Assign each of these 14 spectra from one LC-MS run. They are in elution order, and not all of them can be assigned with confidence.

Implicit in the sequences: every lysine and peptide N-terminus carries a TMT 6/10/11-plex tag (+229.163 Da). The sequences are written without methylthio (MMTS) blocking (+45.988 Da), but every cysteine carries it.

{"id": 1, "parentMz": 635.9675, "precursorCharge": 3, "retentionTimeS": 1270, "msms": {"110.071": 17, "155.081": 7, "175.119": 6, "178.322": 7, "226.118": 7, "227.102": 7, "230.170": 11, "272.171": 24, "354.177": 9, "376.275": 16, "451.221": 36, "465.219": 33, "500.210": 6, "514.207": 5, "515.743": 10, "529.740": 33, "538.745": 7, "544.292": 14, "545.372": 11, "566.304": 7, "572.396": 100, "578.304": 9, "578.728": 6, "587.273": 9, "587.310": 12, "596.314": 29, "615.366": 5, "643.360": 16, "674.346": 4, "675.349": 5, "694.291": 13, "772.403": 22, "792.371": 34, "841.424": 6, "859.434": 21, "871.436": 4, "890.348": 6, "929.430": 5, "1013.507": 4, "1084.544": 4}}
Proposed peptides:
1. EQGVESPGAQPASS(ph)PR (0.75)
2. EQGVESPGAQPAS(ph)SPR (0.20)
The peaks do not settle the modification site.
Precursor neutral mass: 1904.881 Da
Fragment assignments under the best match: y1 175.119 | internal PGA 226.118 | whole tag 230.170 | y2 272.171 | internal PGAQ 354.177 | b3 544.292 | y6-H3PO4 596.314 | a4 615.366 | b4 643.360 | y6 694.291 | b5 772.403 | b6-H2O 841.424 | b6 859.434 | b8 1013.507 | b9 1084.544

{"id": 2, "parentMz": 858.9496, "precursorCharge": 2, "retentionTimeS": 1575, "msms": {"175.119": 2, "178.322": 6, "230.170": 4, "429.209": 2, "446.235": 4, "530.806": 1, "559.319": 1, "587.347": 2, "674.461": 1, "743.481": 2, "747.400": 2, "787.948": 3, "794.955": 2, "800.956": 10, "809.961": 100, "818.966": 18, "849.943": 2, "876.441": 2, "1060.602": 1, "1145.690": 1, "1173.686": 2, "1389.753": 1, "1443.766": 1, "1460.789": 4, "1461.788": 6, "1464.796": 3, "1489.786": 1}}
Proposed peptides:
1. SKS(ph)ETSLPSSR (0.90)
2. S(ph)KSETSLPSSR (0.05)
The peaks do not settle the modification site.
PTMs: phosphorylation on S3
Theoretical neutral mass: 1715.8861 Da
Mass error: -0.8 ppm
Backbone bonds with an ion: 6 of 10
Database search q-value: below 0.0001
Precursor neutral mass: 1715.885 Da
Fragment assignments under the best match: y1 175.119 | whole tag 230.170 | y4-NH3 429.209 | y4 446.235 | b6-H3PO4(2+) 530.806 | y5 559.319 | b7-H3PO4(2+) 587.347 | b2 674.461 | b3-H3PO4 743.481 | y7 747.400 | p-H3PO4(2+) 809.961 | p-H2O(2+) 849.943 | y8 876.441 | b6-H3PO4 1060.602 | b7-H3PO4 1173.686

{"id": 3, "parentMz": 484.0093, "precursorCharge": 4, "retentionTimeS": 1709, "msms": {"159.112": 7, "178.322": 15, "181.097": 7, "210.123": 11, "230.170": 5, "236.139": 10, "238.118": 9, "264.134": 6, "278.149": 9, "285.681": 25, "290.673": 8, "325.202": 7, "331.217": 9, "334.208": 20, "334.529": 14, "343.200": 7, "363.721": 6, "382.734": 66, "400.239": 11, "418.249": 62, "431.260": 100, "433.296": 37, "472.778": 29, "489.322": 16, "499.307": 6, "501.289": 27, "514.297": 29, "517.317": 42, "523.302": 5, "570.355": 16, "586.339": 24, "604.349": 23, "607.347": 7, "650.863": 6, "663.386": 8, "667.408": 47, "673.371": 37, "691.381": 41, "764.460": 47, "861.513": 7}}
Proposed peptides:
1. TSVSSVTT(ph)PPPHGK (0.95)
PTMs: phosphorylation on T8
Theoretical neutral mass: 1932.0123 Da
Mass error: -2.2 ppm
Backbone bonds with an ion: 10 of 13
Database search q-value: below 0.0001
Precursor neutral mass: 1932.008 Da
Fragment assignments: whole tag 230.170 | y3(2+) 285.681 | b1 331.217 | y4(2+) 334.208 | y5(2+) 382.734 | b2-H2O 400.239 | b2 418.249 | y6(2+) 431.260 | y2 433.296 | y7-H3PO4(2+) 472.778 | a3 489.322 | b3-H2O 499.307 | b3 517.317 | y8-H3PO4(2+) 523.302 | y3 570.355 | b4-H2O 586.339 | b4 604.349 | a5 663.386 | y4 667.408 | b5-H2O 673.371 | b5 691.381 | y5 764.460 | y6 861.513

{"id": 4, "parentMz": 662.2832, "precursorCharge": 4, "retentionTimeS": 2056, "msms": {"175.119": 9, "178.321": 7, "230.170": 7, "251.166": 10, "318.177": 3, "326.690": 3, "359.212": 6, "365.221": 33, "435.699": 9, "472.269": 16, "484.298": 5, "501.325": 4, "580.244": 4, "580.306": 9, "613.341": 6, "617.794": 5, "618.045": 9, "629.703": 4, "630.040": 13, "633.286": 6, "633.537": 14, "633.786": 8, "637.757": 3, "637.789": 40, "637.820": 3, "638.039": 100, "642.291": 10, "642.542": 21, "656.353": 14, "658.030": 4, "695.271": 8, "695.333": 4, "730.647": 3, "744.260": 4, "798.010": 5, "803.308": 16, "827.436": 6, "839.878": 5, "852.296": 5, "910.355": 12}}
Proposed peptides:
1. EHRCS(ph)SSDDDTDVDVEGLRR (0.95)
PTMs: phosphorylation on S5
Theoretical neutral mass: 2645.1050 Da
Mass error: -0.5 ppm
Backbone bonds with an ion: 10 of 19
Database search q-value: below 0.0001
Precursor neutral mass: 2645.104 Da
Fragment assignments: y1 175.119 | whole tag 230.170 | y4(2+) 251.166 | b3-NH3(2+) 318.177 | b3(2+) 326.690 | b1 359.212 | y6(2+) 365.221 | b5-H3PO4(2+) 435.699 | y8(2+) 472.269 | y4-NH3 484.298 | y4 501.325 | b8-H3PO4(2+) 580.244 | y10(2+) 580.306 | y5-NH3 613.341 | b9-H3PO4(2+) 637.757 | p-H3PO4(4+) 637.789 | y11(2+) 637.820 | p-H3PO4(4+) isotope 638.039 | p-NH3(4+) 658.030 | b10-H3PO4(2+) 695.271 | y12(2+) 695.333 | b10(2+) 744.260 | b12-H3PO4(2+) 803.308 | y7-NH3 827.436 | y15(2+) 839.878 | b12(2+) 852.296 | b14-H3PO4(2+) 910.355

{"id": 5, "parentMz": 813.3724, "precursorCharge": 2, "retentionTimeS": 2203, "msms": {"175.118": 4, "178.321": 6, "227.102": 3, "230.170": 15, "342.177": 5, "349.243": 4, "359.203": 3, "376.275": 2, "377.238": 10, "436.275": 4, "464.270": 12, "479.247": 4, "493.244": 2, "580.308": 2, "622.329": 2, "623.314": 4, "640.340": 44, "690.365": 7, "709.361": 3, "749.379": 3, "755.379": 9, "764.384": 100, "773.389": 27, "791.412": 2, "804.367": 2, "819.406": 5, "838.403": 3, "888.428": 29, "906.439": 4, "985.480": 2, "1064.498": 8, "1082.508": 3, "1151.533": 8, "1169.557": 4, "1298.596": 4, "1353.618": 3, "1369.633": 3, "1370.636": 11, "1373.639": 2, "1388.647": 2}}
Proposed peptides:
1. FSPEES(ph)PPSPSR (0.98)
PTMs: phosphorylation on S6
Theoretical neutral mass: 1624.7337 Da
Mass error: -2.1 ppm
Backbone bonds with an ion: 7 of 11
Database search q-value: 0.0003
Precursor neutral mass: 1624.730 Da
Fragment assignments: y1 175.118 | internal PE 227.102 | whole tag 230.170 | y3-NH3 342.177 | a1 349.243 | y3 359.203 | b1 377.238 | a2 436.275 | b2 464.270 | y6-H2O 622.329 | y6-NH3 623.314 | y6 640.340 | b4 690.365 | y7-H3PO4 709.361 | p-H3PO4(2+) 764.384 | a5 791.412 | p-H2O(2+) 804.367 | b5 819.406 | y8-H3PO4 838.403 | b6-H3PO4 888.428 | b7-H3PO4 985.480 | y10-H3PO4 1064.498 | y11-H3PO4 1151.533 | b9-H3PO4 1169.557

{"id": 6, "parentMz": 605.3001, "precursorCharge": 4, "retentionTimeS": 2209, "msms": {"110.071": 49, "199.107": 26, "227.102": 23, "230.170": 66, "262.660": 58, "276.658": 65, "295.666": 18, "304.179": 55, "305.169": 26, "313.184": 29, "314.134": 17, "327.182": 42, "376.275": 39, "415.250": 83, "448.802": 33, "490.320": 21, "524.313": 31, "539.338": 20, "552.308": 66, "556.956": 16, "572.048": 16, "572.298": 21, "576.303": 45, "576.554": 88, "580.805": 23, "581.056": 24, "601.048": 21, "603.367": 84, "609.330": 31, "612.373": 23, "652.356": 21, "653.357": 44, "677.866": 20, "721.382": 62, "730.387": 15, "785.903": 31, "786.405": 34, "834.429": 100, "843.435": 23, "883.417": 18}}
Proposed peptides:
1. ANHTPESCPET(ph)KYK (0.99)
PTMs: phosphorylation on T11
Theoretical neutral mass: 2417.1729 Da
Mass error: -0.7 ppm
Backbone bonds with an ion: 7 of 13
Precursor neutral mass: 2417.171 Da
Fragment assignments: immonium H 110.071 | internal TP 199.107 | internal PE 227.102 | whole tag 230.170 | b3(2+) 276.658 | internal PES 314.134 | b4(2+) 327.182 | y1 376.275 | b2 415.250 | y3(2+) 448.802 | y4-H3PO4(2+) 490.320 | a3 524.313 | y2 539.338 | b3 552.308 | p-H3PO4(4+) 580.805 | p-H3PO4(4+) isotope 581.056 | p-NH3(4+) 601.048 | y6-H3PO4(2+) 603.367 | y6(2+) 652.356 | b4 653.357 | y7-H3PO4(2+) 677.866 | y8-H3PO4(2+) 721.382 | y9-H3PO4(2+) 785.903 | y9-H3PO4(2+) isotope 786.405 | y10-H3PO4(2+) 834.429 | y10(2+) 883.417

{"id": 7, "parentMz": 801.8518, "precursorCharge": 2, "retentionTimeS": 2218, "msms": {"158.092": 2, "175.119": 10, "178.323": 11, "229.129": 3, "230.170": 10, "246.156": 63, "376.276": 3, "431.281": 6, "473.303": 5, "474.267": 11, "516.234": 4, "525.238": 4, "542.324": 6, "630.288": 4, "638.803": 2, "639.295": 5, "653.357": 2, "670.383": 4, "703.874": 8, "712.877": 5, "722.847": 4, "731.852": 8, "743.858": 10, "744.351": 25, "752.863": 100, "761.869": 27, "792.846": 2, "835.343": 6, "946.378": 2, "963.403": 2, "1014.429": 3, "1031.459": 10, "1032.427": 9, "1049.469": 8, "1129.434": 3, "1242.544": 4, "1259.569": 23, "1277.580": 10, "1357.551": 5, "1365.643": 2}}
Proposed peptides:
1. SRS(ph)QPCDLDAR (0.98)
PTMs: phosphorylation on S3
Theoretical neutral mass: 1601.6894 Da
Mass error: -0.2 ppm
Backbone bonds with an ion: 6 of 10
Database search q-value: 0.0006
Precursor neutral mass: 1601.689 Da
Fragment assignments: y1-NH3 158.092 | y1 175.119 | y2-NH3 229.129 | whole tag 230.170 | y2 246.156 | b2 473.303 | y4 474.267 | b7-H3PO4(2+) 516.234 | b3-H3PO4 542.324 | b9-H3PO4(2+) 630.288 | b4-H3PO4 670.383 | p-H3PO4(2+) 752.863 | p-H2O(2+) 792.846 | y7 835.343 | y8-NH3 946.378 | y8 963.403 | b7-H3PO4 1031.459 | y9-H3PO4 1032.427 | b7 1129.434 | b9-H3PO4 1259.569 | b9 1357.551

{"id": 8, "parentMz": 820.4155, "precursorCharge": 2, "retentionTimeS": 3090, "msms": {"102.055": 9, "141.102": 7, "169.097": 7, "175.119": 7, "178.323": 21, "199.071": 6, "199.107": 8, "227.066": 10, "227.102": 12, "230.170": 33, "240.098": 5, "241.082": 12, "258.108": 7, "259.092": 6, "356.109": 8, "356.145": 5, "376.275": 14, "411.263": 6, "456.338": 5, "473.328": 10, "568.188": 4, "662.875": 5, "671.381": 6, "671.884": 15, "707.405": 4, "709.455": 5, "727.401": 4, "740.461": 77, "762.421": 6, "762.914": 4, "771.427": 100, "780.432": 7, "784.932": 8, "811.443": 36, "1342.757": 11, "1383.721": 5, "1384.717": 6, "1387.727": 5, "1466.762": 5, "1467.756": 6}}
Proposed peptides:
1. T(ph)QLEENISQLR (0.40)
2. TQLEENIS(ph)QLR (0.20)
3. anything else (0.40)
The peaks do not settle the modification site.
Precursor neutral mass: 1638.816 Da
Fragment assignments under the best match: immonium E 102.055 | y1 175.119 | whole tag 230.170 | p-H3PO4(2+) 771.427

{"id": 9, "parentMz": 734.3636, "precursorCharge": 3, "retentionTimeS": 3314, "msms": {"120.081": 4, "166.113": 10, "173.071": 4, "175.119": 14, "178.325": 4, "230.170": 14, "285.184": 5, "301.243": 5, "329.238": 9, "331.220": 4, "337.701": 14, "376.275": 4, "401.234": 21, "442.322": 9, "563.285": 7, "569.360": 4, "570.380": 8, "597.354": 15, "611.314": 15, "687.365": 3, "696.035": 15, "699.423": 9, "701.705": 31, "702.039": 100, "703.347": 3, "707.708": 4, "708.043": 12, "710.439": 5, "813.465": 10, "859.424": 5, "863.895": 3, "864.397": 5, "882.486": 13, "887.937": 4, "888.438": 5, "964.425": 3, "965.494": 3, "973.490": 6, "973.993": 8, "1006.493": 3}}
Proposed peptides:
1. VLQENS(ph)PTFSDLTERR (0.99)
PTMs: phosphorylation on S6
Theoretical neutral mass: 2200.0728 Da
Mass error: -1.7 ppm
Backbone bonds with an ion: 9 of 15
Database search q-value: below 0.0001
Precursor neutral mass: 2200.069 Da
Fragment assignments: immonium F 120.081 | y2(2+) 166.113 | y1 175.119 | whole tag 230.170 | a1 301.243 | b1 329.238 | y2 331.220 | y5(2+) 337.701 | b2 442.322 | b3 570.380 | y10(2+) 611.314 | b4 699.423 | p-H3PO4(3+) 701.705 | b5 813.465 | y7-NH3 859.424 | b6-H3PO4 882.486 | y15-H3PO4(2+) 887.937 | y15-H3PO4(2+) isotope 888.438 | y8-NH3 1006.493

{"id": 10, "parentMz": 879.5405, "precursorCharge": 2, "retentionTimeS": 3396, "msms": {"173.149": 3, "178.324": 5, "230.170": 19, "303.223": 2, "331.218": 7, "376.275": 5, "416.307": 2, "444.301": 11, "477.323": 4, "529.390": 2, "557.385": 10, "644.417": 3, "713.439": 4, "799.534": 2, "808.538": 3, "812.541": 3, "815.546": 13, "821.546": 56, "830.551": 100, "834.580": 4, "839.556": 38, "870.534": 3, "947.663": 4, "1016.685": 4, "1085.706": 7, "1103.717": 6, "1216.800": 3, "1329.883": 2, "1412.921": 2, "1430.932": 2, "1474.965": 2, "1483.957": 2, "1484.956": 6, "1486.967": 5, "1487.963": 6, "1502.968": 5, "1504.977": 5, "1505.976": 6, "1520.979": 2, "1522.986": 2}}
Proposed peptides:
1. TLLSS(ph)LKTK (0.99)
PTMs: phosphorylation on S5
Theoretical neutral mass: 1757.0672 Da
Mass error: -0.4 ppm
Backbone bonds with an ion: 8 of 8
Precursor neutral mass: 1757.066 Da
Fragment assignments: whole tag 230.170 | a1 303.223 | b1 331.218 | y1 376.275 | a2 416.307 | b2 444.301 | y2 477.323 | a3 529.390 | b3 557.385 | b4 644.417 | b5-H3PO4 713.439 | p-H3PO4(2+) 830.551 | y3 834.580 | p-H2O(2+) 870.534 | y4 947.663 | y5-H3PO4 1016.685 | y6-H3PO4 1103.717 | y7-H3PO4 1216.800 | y8-H3PO4 1329.883

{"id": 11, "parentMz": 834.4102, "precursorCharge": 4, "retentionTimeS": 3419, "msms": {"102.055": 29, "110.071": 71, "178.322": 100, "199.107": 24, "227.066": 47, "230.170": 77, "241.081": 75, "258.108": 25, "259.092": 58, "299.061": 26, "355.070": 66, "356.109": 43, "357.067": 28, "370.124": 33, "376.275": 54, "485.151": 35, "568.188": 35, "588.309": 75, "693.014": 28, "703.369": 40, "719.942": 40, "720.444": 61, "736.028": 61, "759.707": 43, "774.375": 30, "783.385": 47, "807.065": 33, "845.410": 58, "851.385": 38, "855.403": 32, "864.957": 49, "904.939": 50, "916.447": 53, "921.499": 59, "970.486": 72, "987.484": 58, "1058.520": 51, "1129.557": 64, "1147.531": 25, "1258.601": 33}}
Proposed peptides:
1. T(ph)SLASLRSEQSNGSVLHEAAAAAADSPAGTR (0.50)
2. TS(ph)LASLRSEQSNGSVLHEAAAAAADSPAGTR (0.30)
3. TSLAS(ph)LRSEQSNGSVLHEAAAAAADSPAGTR (0.05)
4. anything else (0.15)
The peaks do not settle the modification site.
Precursor neutral mass: 3333.612 Da
Fragment assignments under the best match: immonium E 102.055 | immonium H 110.071 | whole tag 230.170 | internal EQ 258.108 | y6 588.309 | b17(3+) 693.014 | b18(3+) 736.028 | b19(3+) 759.707 | y8 774.375 | b20(3+) 783.385 | b21(3+) 807.065 | y9 845.410 | b14-H2O(2+) 855.403 | b15-H3PO4(2+) 864.957 | b15-H2O(2+) 904.939 | y10 916.447 | b16-H3PO4(2+) 921.499 | b16(2+) 970.486 | y11 987.484 | y12 1058.520 | y13 1129.557 | y14 1258.601

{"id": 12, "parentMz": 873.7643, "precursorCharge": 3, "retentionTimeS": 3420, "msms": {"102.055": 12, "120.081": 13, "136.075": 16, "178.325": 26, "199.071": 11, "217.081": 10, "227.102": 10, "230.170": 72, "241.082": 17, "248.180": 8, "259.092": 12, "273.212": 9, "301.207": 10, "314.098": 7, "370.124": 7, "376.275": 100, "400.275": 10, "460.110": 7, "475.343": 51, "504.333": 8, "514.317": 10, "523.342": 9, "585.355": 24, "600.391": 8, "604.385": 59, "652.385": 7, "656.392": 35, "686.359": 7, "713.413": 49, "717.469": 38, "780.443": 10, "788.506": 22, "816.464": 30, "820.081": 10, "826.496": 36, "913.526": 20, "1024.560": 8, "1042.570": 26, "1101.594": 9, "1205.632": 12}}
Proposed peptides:
1. AVNAAGLSEYSQDS(ph)EAIEVK (0.75)
2. AVNAAGLSEYS(ph)QDSEAIEVK (0.15)
The peaks do not settle the modification site.
Precursor neutral mass: 2618.271 Da
Fragment assignments under the best match: immonium E 102.055 | immonium Y 136.075 | internal SE-H2O 199.071 | internal SE 217.081 | whole tag 230.170 | a1 273.212 | b1 301.207 | y1 376.275 | b2 400.275 | y2 475.343 | b3 514.317 | b4 585.355 | y3 604.385 | b5 656.392 | b6 713.413 | y4 717.469 | y5 788.506 | b7 826.496 | b8 913.526 | b9-H2O 1024.560 | b9 1042.570 | y8-H3PO4 1101.594 | b10 1205.632

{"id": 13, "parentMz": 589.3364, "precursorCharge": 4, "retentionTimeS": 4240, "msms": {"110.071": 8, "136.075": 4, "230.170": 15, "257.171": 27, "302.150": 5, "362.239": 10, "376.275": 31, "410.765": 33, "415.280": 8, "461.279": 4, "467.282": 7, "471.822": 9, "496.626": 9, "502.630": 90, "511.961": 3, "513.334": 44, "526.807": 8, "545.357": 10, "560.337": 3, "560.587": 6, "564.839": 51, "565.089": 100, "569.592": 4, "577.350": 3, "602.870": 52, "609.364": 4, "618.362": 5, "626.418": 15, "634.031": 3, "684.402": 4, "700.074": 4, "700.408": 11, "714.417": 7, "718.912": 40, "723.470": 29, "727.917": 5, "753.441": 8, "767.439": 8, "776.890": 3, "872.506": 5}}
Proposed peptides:
1. LKELFDYS(ph)PPLHK (0.90)
PTMs: phosphorylation on S8
Theoretical neutral mass: 2353.3056 Da
Mass error: +4.6 ppm
Backbone bonds with an ion: 10 of 12
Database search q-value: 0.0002
Precursor neutral mass: 2353.316 Da
Fragment assignments: immonium H 110.071 | immonium Y 136.075 | whole tag 230.170 | y2(2+) 257.171 | y4(2+) 362.239 | y1 376.275 | y5(2+) 410.765 | b3(2+) 415.280 | b4(2+) 471.822 | y2 513.334 | y7-H3PO4(2+) 526.807 | b5(2+) 545.357 | p-H3PO4(4+) 564.839 | p-H3PO4(4+) isotope 565.089 | b6(2+) 602.870 | y3 626.418 | b7(2+) 684.402 | b8-H3PO4(2+) 718.912 | y4 723.470 | b9-H3PO4(2+) 767.439 | b11-H3PO4(2+) 872.506

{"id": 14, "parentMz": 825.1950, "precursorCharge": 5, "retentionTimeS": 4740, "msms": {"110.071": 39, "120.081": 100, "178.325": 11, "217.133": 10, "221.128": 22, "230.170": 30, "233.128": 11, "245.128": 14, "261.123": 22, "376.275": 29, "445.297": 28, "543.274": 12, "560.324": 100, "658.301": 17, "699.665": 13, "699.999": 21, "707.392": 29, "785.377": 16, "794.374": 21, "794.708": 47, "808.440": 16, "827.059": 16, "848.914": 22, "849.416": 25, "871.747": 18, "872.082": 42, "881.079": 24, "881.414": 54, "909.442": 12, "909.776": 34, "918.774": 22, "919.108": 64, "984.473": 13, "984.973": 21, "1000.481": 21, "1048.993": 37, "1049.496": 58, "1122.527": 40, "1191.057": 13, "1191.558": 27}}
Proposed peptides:
1. DSEHYKAYEDAAEEFHPYIPFFATFDS(ph)K (0.90)
PTMs: phosphorylation on S27
Theoretical neutral mass: 4120.9381 Da
Mass error: +0.1 ppm
Backbone bonds with an ion: 10 of 27
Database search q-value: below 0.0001
Precursor neutral mass: 4120.939 Da
Fragment assignments: immonium H 110.071 | immonium F 120.081 | internal PF-CO 217.133 | whole tag 230.170 | internal PY-CO 233.128 | internal PF 245.128 | internal PY 261.123 | y1 376.275 | y2-H3PO4 445.297 | y2 543.274 | y3-H3PO4 560.324 | y3 658.301 | b14(3+) 699.665 | b14(3+) isotope 699.999 | y4-H3PO4 707.392 | b16(3+) 794.374 | b16(3+) isotope 794.708 | y5-H3PO4 808.440 | b10(2+) 848.914 | b10(2+) isotope 849.416 | b18(3+) 881.079 | b18(3+) isotope 881.414 | b19(3+) 918.774 | b19(3+) isotope 919.108 | b13(2+) 984.473 | b13(2+) isotope 984.973 | b14(2+) 1048.993 | b14(2+) isotope 1049.496 | b15(2+) 1122.527 | b16(2+) 1191.057 | b16(2+) isotope 1191.558

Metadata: The sample was sourced from Mus musculus. The study asks how the natural compound Corylin delays aging in mice, using proteome, phosphoproteome and lysine acetylome profiling of quadriceps, kidney and liver from male and female mice. Young, aged, and aged Corylin-treated mice are compared, with samples multiplexed by TMT 10-plex labeling alongside a pooled reference channel. These runs are the phosphoproteome part. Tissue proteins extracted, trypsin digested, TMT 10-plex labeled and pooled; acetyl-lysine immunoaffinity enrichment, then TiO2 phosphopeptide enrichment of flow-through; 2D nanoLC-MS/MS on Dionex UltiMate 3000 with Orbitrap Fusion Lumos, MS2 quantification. Sample conditions: strain: C57BL/6J; material: quadriceps muscle; extract: TiO2 phosphopeptide enrichment (acetyl-lysine flow-through); sex: female; mixed groups: young, aged, aged + Corylin, pooled reference. Enzymatic digestion was performed using trypsin. Instrument used: Orbitrap Fusion Lumos.